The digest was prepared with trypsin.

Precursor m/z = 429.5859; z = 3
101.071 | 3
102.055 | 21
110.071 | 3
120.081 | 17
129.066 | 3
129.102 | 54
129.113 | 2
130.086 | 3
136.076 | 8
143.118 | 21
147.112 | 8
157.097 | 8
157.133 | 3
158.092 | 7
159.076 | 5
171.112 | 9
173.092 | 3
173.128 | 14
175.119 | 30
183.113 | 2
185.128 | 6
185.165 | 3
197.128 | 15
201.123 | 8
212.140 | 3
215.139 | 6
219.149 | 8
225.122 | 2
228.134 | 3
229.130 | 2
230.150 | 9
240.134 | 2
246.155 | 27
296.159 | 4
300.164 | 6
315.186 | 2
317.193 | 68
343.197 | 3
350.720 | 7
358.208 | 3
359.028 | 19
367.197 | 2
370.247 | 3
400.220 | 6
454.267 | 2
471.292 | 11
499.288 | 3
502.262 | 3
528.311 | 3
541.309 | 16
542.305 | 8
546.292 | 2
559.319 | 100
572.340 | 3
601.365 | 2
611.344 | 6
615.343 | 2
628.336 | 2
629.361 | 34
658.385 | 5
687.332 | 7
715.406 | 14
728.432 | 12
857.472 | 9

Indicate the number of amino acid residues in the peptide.
A total of 13 residues.

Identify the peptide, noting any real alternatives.
1. TKAGITGVEIAAR | 0.95

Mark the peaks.
AG-CO internal at 101.071, Imm-E at 102.055, AG internal at 129.066, GV-CO internal at 129.102, Imm-R at 129.113, GI-CO internal at 143.118, GV internal at 157.097, IA-CO internal at 157.133, y1-NH3 at 158.092, TG internal at 159.076, GI internal at 171.112, y1 at 175.119, IA internal at 185.128, IT-H2O internal at 197.128, b2-H2O at 212.140, IT internal at 215.139, y2-NH3 at 229.130, b2 at 230.150, y2 at 246.155, y3-NH3 at 300.164, b7²⁺ at 315.186, y3 at 317.193, AGIT internal at 343.197, b4 at 358.208, KAGI internal at 370.247, y8-NH3²⁺ at 400.220, b5-NH3 at 454.267, b5 at 471.292, y5-H2O at 541.309, y5 at 559.319, b6 at 572.340, a7 at 601.365, b7-H2O at 611.344, b7 at 629.361, y6 at 658.385, y7 at 715.406, b8 at 728.432, b9 at 857.472